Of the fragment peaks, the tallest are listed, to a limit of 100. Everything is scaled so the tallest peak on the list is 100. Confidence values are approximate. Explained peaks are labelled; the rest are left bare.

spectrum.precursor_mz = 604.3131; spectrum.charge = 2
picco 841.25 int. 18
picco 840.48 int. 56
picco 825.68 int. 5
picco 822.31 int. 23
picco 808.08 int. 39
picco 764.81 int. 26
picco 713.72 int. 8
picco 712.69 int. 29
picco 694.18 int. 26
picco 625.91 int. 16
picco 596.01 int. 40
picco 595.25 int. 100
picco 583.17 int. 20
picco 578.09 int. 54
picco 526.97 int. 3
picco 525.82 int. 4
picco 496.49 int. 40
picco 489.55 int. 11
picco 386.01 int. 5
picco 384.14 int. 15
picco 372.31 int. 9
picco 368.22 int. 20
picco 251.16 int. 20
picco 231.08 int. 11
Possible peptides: no reliable match
Neutral mass: 1206.612 Da

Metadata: Sample organism: Homo sapiens. Conditions of this sample: strain: MCF-7; material: cells; extract: immunoprecipitate, in-gel trypsin digest. Cleavage enzyme: trypsin. Fragment m/z values are accurate only to about 0.5.